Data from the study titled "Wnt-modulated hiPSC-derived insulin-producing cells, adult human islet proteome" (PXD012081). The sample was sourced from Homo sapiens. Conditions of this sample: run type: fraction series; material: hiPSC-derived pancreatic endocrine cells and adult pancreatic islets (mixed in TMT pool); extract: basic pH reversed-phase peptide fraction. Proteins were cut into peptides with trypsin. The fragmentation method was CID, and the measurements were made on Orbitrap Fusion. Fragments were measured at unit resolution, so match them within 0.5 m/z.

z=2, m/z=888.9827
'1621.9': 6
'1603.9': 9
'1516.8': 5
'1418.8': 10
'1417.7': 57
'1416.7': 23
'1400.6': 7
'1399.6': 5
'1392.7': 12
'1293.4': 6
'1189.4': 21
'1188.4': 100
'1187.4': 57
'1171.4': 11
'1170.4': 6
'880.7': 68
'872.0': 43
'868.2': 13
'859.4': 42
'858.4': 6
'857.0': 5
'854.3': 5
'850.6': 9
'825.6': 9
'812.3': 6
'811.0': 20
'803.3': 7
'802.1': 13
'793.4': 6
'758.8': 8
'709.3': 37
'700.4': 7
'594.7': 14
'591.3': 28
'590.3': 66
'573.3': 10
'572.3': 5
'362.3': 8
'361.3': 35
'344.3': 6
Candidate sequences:
1. [TMT6plex]-RVLQQFADNDVSR (confidence 90%)
Elemental formula: C73[13C]4H126N23[15N]O24
Monoisotopic mass: 1775.9481 Da
Precursor mass error: +1.5 ppm
Intensity explained: 39%
Cleavages seen: 5 of 12
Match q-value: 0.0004
Protein match: Peroxisomal multifunctional enzyme type 2 (HSD17B4, P51659)
Location: 543-555
Protein's organism: Homo sapiens
Order not fixed by the main ion series: R1-Q5, F6-D8, N9-D10
Matched peaks: 361.3 y3, 590.3 y5, 854.3 b5, 1187.4 b8, 594.7 b8++, 1416.7 b10, 758.8 b11++, 802.1 b12++, 572.3 y5-H2O, 573.3 y5-NH3, 1399.6 b10-NH3, 709.3 b10++ or b4-NH3, 362.3 y3 isotope, 591.3 y5 isotope